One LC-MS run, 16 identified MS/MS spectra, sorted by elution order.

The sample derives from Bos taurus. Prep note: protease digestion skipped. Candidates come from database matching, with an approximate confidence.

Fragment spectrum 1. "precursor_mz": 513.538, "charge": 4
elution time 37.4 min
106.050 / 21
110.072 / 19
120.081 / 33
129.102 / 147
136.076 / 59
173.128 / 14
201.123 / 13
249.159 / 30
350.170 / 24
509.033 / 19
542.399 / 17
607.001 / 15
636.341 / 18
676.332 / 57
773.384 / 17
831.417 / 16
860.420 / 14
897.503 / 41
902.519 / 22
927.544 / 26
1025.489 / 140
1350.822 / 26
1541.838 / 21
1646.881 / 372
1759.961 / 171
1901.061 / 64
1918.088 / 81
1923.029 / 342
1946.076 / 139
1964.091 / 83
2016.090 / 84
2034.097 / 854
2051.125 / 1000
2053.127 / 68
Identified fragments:
* 106.050 = y1
* 897.503 = y7
* 1646.881 = y14
* 1759.961 = y15
* 1923.029 = y16
* 1946.076 = b16
* 1918.088 = a16
* 509.033 = p-H2O++++
* 2051.125 = p
* 110.072 = imm. H
* 136.076 = imm. Y
Peptide candidates: {"KYIPNRGPLDKWRALHS": "high, 90%"}
Formula: C94H147N29O23 | Backbone bonds with an ion: 5 of 16

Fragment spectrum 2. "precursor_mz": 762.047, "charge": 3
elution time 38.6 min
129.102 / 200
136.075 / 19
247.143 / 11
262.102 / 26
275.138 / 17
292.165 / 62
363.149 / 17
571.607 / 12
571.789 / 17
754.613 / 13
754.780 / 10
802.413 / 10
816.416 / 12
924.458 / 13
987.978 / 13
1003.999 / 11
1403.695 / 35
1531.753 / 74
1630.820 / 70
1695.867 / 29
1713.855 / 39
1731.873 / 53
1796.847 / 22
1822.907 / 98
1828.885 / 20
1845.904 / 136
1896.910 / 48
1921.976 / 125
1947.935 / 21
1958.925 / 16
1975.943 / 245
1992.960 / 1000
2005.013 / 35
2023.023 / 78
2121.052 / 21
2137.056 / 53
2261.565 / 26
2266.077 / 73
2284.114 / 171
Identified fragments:
* 262.102 = y2
* 363.149 = y3
* 1796.847 = y14
* 1992.960 = y16
* 2121.052 = y17
* 292.165 = b2
* 1822.907 = b14
* 1921.976 = b15
* 2023.023 = b16
* 2137.056 = b17
* 1975.943 = y16-NH3
* 987.978 = y16-H2O++
* 275.138 = b2-NH3
* 2005.013 = b16-H2O
* 2284.114 = p
* 136.075 = imm. Y
Peptide candidates: {"YKPVNHYEAWRHIQVTNE": "high, 90%"}
Formula: C104H150N30O29 | Backbone bonds with an ion: 7 of 17

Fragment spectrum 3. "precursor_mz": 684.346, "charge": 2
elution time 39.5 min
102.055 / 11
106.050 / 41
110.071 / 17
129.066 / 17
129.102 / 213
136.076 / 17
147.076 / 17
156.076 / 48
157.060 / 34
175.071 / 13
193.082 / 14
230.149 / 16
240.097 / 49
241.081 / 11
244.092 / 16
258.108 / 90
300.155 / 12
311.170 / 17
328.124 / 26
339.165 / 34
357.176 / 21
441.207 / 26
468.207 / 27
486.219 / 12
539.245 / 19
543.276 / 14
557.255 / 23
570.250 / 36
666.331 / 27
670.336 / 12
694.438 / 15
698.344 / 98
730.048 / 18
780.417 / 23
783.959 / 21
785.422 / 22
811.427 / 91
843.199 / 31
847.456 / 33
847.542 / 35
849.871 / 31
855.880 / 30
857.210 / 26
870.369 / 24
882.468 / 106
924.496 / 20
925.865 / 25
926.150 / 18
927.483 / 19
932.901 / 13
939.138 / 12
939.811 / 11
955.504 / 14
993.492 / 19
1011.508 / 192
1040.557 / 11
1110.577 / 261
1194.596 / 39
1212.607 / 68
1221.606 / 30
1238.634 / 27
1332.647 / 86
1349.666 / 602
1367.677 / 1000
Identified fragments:
* 156.076 = y1
* 328.124 = y3
* 441.207 = y4
* 570.250 = y5
* 698.344 = y6
* 811.427 = y7
* 882.468 = y8
* 1011.508 = y9
* 1110.577 = y10
* 1238.634 = y11
* 258.108 = b2
* 357.176 = b3
* 486.219 = b4
* 557.255 = b5
* 670.336 = b6
* 927.483 = b8
* 1040.557 = b9
* 1212.607 = b11
* 993.492 = y9-H2O
* 1221.606 = y11-NH3
* 240.097 = b2-H2O
* 241.081 = b2-NH3
* 339.165 = b3-H2O
* 468.207 = b4-H2O
* 539.245 = b5-H2O
* 780.417 = b7-H2O
* 1194.596 = b11-H2O
* 102.055 = a1
* 1367.677 = p
* 300.155 = internal VEA
* 110.071 = imm. H
Peptide candidates: {"EQVEAIKELGDH": "very high, 99%"}
Formula: C58H94N16O22 | Backbone bonds with an ion: 10 of 11

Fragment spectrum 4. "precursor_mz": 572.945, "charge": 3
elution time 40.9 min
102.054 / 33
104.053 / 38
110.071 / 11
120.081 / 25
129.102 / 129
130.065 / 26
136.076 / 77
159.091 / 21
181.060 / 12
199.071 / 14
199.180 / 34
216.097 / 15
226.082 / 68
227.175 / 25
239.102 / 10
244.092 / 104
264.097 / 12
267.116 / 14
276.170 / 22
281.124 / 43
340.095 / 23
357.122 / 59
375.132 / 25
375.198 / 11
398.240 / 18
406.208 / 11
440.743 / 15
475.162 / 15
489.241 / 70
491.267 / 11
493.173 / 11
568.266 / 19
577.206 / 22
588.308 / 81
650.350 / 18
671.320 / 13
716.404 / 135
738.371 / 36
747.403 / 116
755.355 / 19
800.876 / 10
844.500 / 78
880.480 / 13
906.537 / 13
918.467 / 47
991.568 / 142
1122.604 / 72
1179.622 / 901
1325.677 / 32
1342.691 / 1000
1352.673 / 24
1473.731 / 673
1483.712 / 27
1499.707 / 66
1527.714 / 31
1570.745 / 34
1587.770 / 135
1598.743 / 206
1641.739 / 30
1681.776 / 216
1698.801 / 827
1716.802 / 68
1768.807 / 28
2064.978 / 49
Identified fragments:
* 375.198 = y3
* 489.241 = y4
* 588.308 = y5
* 716.404 = y6
* 844.500 = y7
* 991.568 = y8
* 1122.604 = y9
* 1179.622 = y10
* 1342.691 = y11
* 1473.731 = y12
* 1587.770 = y13
* 244.092 = b2
* 375.132 = b3
* 1570.745 = y13-NH3
* 226.082 = b2-H2O
* 357.122 = b3-H2O
* 577.206 = b5-H2O
* 102.054 = a1
* 216.097 = a2
* 276.170 = internal FK
* 104.053 = imm. M
* 120.081 = imm. F
* 136.076 = imm. Y
Peptide candidates: {"ENMYGMFKKVNARE": "very high, 99%"}
Formula: C74H117N21O22S2 | Backbone bonds with an ion: 11 of 13

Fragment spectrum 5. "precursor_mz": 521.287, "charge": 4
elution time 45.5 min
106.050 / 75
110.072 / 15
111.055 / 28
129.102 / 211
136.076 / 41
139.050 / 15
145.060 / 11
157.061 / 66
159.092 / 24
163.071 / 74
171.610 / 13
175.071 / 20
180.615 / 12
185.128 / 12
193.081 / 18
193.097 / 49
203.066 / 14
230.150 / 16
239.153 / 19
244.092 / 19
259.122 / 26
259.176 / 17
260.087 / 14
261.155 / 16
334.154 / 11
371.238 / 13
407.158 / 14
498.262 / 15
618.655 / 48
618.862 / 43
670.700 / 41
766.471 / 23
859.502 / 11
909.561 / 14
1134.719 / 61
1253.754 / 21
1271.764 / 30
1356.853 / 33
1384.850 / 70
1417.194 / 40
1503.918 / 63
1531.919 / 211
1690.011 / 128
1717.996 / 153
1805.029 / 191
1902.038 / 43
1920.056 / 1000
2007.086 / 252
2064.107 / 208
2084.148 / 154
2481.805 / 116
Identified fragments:
* 163.071 = y2
* 909.561 = b7
* 1271.764 = b10
* 1384.850 = b11
* 1531.919 = b12
* 1717.996 = b13
* 859.502 = b13++
* 1805.029 = b14
* 1920.056 = b15
* 2007.086 = b16
* 145.060 = y2-H2O
* 260.087 = y3-H2O
* 1253.754 = b10-H2O
* 1902.038 = b15-H2O
* 1356.853 = a11
* 1503.918 = a12
* 1690.011 = a13
* 175.071 = internal SD-CO
* 203.066 = internal SD
* 334.154 = internal FW
* 110.072 = imm. H
* 159.092 = imm. W
Peptide candidates: {"IRRIEIQPKHIFWSDSG": "very high, 99%"}
Formula: C95H148N28O25 | Backbone bonds with an ion: 8 of 16

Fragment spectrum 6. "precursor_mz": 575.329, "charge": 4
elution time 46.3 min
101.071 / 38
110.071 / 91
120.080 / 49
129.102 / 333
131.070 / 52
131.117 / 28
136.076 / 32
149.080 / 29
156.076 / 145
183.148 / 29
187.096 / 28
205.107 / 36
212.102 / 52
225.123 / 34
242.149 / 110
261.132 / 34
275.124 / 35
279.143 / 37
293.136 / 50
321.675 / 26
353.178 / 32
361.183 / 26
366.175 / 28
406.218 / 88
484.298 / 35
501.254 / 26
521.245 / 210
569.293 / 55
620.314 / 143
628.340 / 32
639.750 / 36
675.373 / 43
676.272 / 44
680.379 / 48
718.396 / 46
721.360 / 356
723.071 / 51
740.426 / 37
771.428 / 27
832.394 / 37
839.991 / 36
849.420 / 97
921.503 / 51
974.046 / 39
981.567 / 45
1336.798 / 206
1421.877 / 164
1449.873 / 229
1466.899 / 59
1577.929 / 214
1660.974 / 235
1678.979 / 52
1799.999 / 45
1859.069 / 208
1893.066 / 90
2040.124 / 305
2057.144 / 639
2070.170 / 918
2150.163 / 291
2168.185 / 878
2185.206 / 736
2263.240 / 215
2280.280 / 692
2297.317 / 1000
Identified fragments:
* 156.076 = y1
* 293.136 = y2
* 406.218 = y3
* 136.076 = y3+++
* 521.245 = y4
* 620.314 = y5
* 721.360 = y6
* 361.183 = y6++
* 849.420 = y7
* 1799.999 = y15
* 2057.144 = y17
* 2185.206 = y18
* 242.149 = b2
* 740.426 = b6
* 981.567 = b8
* 1336.798 = b11
* 1449.873 = b12
* 1577.929 = b13
* 1678.979 = b14
* 839.991 = b14++
* 1893.066 = b16
* 275.124 = y2-H2O
* 832.394 = y7-NH3
* 771.428 = y13-NH3++
* 2040.124 = y17-NH3
* 2168.185 = y18-NH3
* 225.123 = b2-NH3
* 353.178 = b3-H2O
* 1660.974 = b14-H2O
* 1421.877 = a12
* 366.175 = internal DIH
* 101.071 = imm. Q
* 110.071 = imm. H
Peptide candidates: {"IQEKLQQLKVQIQTVDIHH": "very high, 99%"}
Formula: C102H172N30O30 | Backbone bonds with an ion: 13 of 18

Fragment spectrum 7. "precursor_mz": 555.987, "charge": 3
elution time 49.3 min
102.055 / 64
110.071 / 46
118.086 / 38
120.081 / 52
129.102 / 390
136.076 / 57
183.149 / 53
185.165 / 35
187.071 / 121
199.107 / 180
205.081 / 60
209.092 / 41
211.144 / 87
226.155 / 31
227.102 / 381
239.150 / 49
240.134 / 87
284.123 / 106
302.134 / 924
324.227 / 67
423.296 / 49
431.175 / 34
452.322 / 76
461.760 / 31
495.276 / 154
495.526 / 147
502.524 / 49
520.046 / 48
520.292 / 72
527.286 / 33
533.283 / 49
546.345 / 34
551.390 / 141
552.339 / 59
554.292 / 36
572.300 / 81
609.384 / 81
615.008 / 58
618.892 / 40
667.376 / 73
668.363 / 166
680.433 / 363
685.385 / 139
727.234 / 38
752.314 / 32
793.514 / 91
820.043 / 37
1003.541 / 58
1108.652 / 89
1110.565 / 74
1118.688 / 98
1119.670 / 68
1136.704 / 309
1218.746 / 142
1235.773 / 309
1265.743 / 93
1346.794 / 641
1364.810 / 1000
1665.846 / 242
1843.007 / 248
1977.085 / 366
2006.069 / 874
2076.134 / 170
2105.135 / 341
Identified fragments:
* 205.081 = y2
* 302.134 = y3
* 431.175 = y4
* 572.300 = b5
* 685.385 = b6
* 1136.704 = b10
* 1235.773 = b11
* 1364.810 = b12
* 187.071 = y2-H2O
* 284.123 = y3-H2O
* 239.150 = b2-H2O
* 240.134 = b2-NH3
* 120.081 = b2-H2O++
* 554.292 = b5-H2O
* 667.376 = b6-H2O
* 668.363 = b6-NH3
* 1118.688 = b10-H2O
* 1119.670 = b10-NH3
* 1218.746 = b11-NH3
* 609.384 = b11-H2O++
* 1346.794 = b12-H2O
* 183.149 = internal PL-CO
* 199.107 = internal EP-CO
* 209.092 = internal EP-H2O
* 211.144 = internal PL
* 226.155 = internal KP
* 227.102 = internal EP
* 324.227 = internal PLL
* 423.296 = internal PLLV
* 452.322 = internal IKPL
* 552.339 = internal PLLVE
* 102.055 = imm. E
Peptide candidates: {"QKDTVIKPLLVEPEG": "high, 90%"}
Formula: C75H128N18O24 | Backbone bonds with an ion: 6 of 14

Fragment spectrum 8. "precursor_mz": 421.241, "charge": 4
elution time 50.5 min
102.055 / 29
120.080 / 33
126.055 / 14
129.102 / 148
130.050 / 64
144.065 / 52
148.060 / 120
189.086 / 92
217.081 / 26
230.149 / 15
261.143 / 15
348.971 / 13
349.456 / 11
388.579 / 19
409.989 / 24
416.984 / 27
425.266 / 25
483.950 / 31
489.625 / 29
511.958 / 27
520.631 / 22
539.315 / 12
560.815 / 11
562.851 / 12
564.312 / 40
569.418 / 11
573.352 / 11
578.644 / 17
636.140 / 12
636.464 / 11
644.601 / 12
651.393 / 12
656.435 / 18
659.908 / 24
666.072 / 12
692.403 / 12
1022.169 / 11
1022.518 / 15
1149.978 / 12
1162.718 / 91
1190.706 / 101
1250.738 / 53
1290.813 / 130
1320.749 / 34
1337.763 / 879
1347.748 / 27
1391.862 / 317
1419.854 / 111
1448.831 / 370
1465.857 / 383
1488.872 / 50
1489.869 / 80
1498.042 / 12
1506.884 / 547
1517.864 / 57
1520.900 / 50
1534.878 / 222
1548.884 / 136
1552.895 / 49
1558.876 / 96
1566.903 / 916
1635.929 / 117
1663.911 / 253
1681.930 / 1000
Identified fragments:
* 148.060 = y1
* 261.143 = y2
* 564.312 = y4
* 692.403 = y5
* 1250.738 = y10
* 1337.763 = y11
* 1465.857 = y12
* 1566.903 = y13
* 217.081 = b2
* 1534.878 = b13
* 130.050 = y1-H2O
* 560.815 = y9-NH3++
* 1448.831 = y12-NH3
* 1548.884 = y13-H2O
* 1517.864 = b13-NH3
* 189.086 = a2
* 1506.884 = a13
* 416.984 = p-NH3++++
* 1681.930 = p
* 230.149 = internal TK
* 102.055 = imm. E
* 120.080 = imm. F
Peptide candidates: {"DTKSIRAFAKRFLE": "very high, 99%"}
Formula: C76H124N22O21 | Backbone bonds with an ion: 8 of 13

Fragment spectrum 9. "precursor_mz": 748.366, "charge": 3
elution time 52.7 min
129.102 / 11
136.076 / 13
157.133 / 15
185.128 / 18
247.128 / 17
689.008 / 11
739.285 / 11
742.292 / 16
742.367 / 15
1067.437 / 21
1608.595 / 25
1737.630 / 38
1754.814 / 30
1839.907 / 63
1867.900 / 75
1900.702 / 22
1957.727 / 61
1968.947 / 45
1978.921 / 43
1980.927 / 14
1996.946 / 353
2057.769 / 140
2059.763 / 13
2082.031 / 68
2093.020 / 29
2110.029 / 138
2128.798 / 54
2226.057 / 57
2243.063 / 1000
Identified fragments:
* 247.128 = y2
* 1067.437 = b8
* 1754.814 = b13
* 1867.900 = b14
* 1996.946 = b15
* 2110.029 = b16
* 1978.921 = b15-H2O
* 2093.020 = b16-NH3
* 1839.907 = a14
* 1968.947 = a15
* 2082.031 = a16
* 2243.063 = p
* 136.076 = imm. Y
Peptide candidates: {"(-17.03)-QYQREYSEFKRQQLELD": "high, 90%"}
Formula: C99H147N27O33 | Backbone bonds with an ion: 5 of 16

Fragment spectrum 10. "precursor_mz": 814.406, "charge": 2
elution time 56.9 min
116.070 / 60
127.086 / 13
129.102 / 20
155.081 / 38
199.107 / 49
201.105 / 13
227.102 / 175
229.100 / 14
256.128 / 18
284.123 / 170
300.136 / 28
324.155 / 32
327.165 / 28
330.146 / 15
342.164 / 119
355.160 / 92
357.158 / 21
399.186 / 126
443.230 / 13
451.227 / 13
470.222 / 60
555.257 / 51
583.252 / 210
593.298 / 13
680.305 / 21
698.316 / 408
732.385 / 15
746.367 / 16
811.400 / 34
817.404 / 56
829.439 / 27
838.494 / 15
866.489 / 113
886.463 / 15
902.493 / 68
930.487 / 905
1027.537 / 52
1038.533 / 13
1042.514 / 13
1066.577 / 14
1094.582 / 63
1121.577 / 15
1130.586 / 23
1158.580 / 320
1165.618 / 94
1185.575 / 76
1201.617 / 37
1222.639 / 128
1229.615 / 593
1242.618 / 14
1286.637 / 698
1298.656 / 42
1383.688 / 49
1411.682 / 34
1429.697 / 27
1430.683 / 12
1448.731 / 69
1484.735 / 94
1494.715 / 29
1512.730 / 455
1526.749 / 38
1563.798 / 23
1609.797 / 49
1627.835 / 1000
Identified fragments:
* 116.070 = y1
* 342.164 = y3
* 399.186 = y4
* 470.222 = y5
* 698.316 = y7
* 811.400 = y8
* 1038.533 = y10
* 1185.575 = y11
* 1298.656 = y12
* 1429.697 = y13
* 1526.749 = y14
* 199.107 = b2
* 330.146 = b3
* 443.230 = b4
* 746.367 = b6
* 817.404 = b7
* 930.487 = b8
* 1027.537 = b9
* 1158.580 = b10
* 1229.615 = b11
* 1286.637 = b12
* 1383.688 = b13
* 1512.730 = b14
* 227.102 = y2-H2O
* 324.155 = y3-H2O
* 583.252 = y6-H2O
* 680.305 = y7-H2O
* 1121.577 = y11-CH4SO
* 1411.682 = y13-H2O
* 866.489 = b8-CH4SO
* 1094.582 = b10-CH4SO
* 1165.618 = b11-CH4SO
* 1222.639 = b12-CH4SO
* 1448.731 = b14-CH4SO
* 1494.715 = b14-H2O
* 902.493 = a8
* 1130.586 = a10
* 1201.617 = a11
* 1484.735 = a14
* 127.086 = internal GP-CO
* 155.081 = internal GP
* 201.105 = internal PM-CO
* 229.100 = internal PM
* 284.123 = internal GPE
* 300.136 = internal PMA
* 355.160 = internal AGPE
* 357.158 = internal PMAG
Peptide candidates: {"TPMLM(+15.99)RALPMAGPEP": "very high, 99%"}
Formula: C70H118N18O20S3 | Backbone bonds with an ion: 14 of 14

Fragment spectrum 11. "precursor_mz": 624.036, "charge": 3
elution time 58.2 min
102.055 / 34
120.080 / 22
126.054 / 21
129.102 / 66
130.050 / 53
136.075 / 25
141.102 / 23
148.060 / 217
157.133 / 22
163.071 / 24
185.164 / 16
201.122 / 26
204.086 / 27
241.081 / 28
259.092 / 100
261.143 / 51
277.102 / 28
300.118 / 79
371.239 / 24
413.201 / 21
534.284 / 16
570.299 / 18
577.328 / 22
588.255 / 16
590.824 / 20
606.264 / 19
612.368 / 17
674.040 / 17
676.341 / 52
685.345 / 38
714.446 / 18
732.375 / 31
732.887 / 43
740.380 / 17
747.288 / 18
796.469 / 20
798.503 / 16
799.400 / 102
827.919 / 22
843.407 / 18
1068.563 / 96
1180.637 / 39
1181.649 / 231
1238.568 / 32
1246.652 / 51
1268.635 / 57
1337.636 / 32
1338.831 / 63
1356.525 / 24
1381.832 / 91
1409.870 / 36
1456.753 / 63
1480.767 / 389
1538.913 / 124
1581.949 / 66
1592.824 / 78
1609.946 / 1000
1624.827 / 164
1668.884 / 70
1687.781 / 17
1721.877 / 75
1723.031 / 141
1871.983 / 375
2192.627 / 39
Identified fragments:
* 148.060 = y1
* 261.143 = y2
* 798.503 = b7
* 1338.831 = b12
* 1409.870 = b13
* 1538.913 = b14
* 1609.946 = b15
* 1723.031 = b16
* 130.050 = y1-H2O
* 796.469 = b15-H2O++
* 201.122 = a2
* 1581.949 = a15
* 102.055 = imm. E
Peptide candidates: {"LDKKTVLAEKIVAEAIE": "high, 90%"}
Formula: C84H148N20O27 | Backbone bonds with an ion: 6 of 16

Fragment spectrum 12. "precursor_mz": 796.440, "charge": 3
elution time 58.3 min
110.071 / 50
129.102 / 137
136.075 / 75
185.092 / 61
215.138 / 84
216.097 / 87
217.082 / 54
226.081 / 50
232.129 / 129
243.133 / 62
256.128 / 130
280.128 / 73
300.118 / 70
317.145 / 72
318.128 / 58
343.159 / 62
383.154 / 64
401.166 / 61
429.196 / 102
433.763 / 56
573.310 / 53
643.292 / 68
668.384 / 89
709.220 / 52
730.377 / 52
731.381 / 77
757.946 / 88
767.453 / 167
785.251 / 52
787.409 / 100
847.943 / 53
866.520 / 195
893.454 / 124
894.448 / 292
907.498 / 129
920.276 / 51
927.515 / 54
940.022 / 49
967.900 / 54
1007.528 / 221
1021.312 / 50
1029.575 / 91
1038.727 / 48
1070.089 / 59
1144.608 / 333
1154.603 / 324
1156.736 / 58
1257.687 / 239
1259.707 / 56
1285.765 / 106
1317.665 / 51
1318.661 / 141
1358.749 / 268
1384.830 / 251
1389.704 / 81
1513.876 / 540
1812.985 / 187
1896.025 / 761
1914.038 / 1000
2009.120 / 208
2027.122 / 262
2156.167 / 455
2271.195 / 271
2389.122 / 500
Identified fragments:
* 232.129 = y2
* 1144.608 = y21++
* 1156.736 = b11
* 1285.765 = b12
* 1384.830 = b13
* 1513.876 = b14
* 1812.985 = b17
* 1914.038 = b18
* 2027.122 = b19
* 2156.167 = b20
* 343.159 = y3-H2O
* 2271.195 = y21-NH3
* 1896.025 = b18-H2O
* 2009.120 = b19-H2O
* 185.092 = internal PS
* 215.138 = internal TL
* 217.082 = internal DT
* 243.133 = internal LE
* 300.118 = internal PSD
* 401.166 = internal PSDT
* 643.292 = internal PSDTIE
Peptide candidates: {"VKTLTGKTITLEVEPSDTIENV": "high, 90%"}
Formula: C104H179N25O38 | Backbone bonds with an ion: 9 of 21

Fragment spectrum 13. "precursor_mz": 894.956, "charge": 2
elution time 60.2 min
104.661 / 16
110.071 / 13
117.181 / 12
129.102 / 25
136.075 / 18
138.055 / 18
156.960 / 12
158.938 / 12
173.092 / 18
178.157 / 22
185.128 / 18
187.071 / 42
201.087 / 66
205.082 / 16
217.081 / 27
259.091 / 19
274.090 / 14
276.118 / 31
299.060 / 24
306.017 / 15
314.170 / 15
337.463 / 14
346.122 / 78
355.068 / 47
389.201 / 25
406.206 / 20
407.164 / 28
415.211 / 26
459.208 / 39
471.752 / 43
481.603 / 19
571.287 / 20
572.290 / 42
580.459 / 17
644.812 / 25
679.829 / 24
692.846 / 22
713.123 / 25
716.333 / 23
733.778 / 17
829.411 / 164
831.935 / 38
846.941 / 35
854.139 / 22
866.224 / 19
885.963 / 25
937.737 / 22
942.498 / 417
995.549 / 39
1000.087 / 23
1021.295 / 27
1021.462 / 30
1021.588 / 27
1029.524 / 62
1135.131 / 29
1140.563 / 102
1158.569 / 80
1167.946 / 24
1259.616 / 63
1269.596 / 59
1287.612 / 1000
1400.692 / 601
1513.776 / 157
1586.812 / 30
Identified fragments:
* 205.082 = y2
* 276.118 = y3
* 389.201 = y4
* 716.333 = b6
* 829.411 = b7
* 942.498 = b8
* 471.752 = b8++
* 1029.524 = b9
* 1158.569 = b10
* 1287.612 = b11
* 1400.692 = b12
* 1513.776 = b13
* 187.071 = y2-H2O
* 1140.563 = b10-H2O
* 1269.596 = b11-H2O
* 1259.616 = a11
* 173.092 = internal AE-CO
* 185.128 = internal IA
* 201.087 = internal AE
* 217.081 = internal SE
* 259.091 = internal EE
* 314.170 = internal IAE
* 346.122 = internal SEE
* 459.208 = internal ISEE
Peptide candidates: {"RNTEQSIISEELIAEG": "very high, 99%"}
Formula: C74H125N21O30 | Backbone bonds with an ion: 9 of 15

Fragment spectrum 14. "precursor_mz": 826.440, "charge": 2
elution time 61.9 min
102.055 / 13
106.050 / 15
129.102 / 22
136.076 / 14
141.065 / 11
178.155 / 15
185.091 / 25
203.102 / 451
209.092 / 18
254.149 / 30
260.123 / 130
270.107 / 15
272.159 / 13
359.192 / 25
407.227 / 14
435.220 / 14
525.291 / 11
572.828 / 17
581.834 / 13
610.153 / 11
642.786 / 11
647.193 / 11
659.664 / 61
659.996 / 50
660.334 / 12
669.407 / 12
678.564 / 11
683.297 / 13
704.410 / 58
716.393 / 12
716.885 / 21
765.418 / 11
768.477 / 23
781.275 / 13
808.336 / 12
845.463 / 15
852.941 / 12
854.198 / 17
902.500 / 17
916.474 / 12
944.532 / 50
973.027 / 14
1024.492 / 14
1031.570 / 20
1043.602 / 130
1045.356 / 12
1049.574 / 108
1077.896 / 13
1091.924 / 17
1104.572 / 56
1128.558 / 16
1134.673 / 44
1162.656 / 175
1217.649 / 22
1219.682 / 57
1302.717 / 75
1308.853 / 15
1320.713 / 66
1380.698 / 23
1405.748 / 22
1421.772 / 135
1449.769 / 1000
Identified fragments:
* 106.050 = y1
* 203.102 = y2
* 1104.572 = y10
* 1217.649 = y11
* 1380.698 = y12
* 272.159 = b3
* 435.220 = b4
* 704.410 = b6
* 902.500 = b8
* 1049.574 = b9
* 525.291 = b9++
* 1162.656 = b10
* 581.834 = b10++
* 1219.682 = b11
* 1320.713 = b12
* 1449.769 = b13
* 185.091 = y2-H2O
* 141.065 = b2-H2O
* 254.149 = b3-H2O
* 1031.570 = b9-H2O
* 572.828 = b10-H2O++
* 1302.717 = b12-H2O
* 407.227 = a4
* 1421.772 = a13
* 102.055 = imm. E
* 136.076 = imm. Y
Peptide candidates: {"ASLYIRPTFIGTEPS": "very high, 99%"}
Formula: C76H118N18O23 | Backbone bonds with an ion: 11 of 14

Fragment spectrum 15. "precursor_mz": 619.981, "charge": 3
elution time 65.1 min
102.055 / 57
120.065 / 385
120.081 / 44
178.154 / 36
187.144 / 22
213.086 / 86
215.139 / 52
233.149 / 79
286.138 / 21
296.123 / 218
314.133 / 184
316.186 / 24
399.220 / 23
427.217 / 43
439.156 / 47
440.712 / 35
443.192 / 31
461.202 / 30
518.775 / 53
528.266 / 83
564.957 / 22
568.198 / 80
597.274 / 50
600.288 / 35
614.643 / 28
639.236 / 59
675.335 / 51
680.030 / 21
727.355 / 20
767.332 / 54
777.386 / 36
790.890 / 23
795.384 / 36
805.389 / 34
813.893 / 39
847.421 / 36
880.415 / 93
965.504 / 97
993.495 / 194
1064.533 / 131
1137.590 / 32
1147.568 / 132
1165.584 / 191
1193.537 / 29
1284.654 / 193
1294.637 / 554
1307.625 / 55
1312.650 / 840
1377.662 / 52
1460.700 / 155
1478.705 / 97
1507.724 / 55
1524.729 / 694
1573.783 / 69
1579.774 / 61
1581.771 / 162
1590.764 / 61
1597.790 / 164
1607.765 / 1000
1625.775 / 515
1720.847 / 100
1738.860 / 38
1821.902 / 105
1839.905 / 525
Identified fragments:
* 120.065 = y1
* 233.149 = y2
* 439.156 = b4
* 568.198 = b5
* 639.236 = b6
* 767.332 = b7
* 880.415 = b8
* 440.712 = b8++
* 993.495 = b9
* 1064.533 = b10
* 1165.584 = b11
* 1312.650 = b12
* 1524.729 = b14
* 1625.775 = b15
* 1738.860 = b16
* 102.055 = y1-H2O
* 215.139 = y2-H2O
* 316.186 = y3-H2O
* 528.266 = y5-H2O
* 675.335 = y6-H2O
* 847.421 = y8-H2O
* 1147.568 = b11-H2O
* 1294.637 = b12-H2O
* 1607.765 = b15-H2O
* 1720.847 = b16-H2O
* 965.504 = a9
* 1137.590 = a11
* 1284.654 = a12
* 1597.790 = a15
* 213.086 = internal PD
* 296.123 = internal PDT-H2O
* 314.133 = internal PDT
* 427.217 = internal PDTL
* 461.202 = internal TFPD
* 120.081 = imm. F
Peptide candidates: {"DDAHEAKLIATFPDTLT": "very high, 99%"}
Formula: C82H128N20O29 | Backbone bonds with an ion: 12 of 16

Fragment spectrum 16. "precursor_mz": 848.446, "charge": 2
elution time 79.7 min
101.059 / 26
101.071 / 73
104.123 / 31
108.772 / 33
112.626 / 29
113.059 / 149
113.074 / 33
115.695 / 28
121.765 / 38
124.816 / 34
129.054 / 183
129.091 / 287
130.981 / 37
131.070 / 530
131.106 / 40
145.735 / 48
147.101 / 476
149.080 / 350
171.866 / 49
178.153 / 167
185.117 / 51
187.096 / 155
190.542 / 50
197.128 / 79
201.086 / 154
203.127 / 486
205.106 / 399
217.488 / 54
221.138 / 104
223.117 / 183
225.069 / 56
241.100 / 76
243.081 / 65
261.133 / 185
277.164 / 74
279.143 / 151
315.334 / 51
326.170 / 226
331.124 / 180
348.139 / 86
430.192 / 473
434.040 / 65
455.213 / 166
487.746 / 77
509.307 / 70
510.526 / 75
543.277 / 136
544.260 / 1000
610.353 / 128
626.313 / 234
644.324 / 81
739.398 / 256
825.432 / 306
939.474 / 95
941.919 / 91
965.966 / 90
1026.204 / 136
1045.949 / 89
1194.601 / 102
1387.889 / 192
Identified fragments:
* 348.139 = y3
* 544.260 = y5
* 825.432 = y8
* 939.474 = y9
* 331.124 = b3
* 430.192 = b4
* 543.277 = b5
* 644.324 = b6
* 201.086 = y2-H2O
* 626.313 = b6-H2O
* 739.398 = b7-H2O
* 326.170 = internal PVE
* 455.213 = internal PVEE
* 101.071 = imm. Q
Peptide candidates: {"DSQVITINPALPVEEA": "very high, 99%"}
Formula: C74H122N18O27 | Backbone bonds with an ion: 8 of 15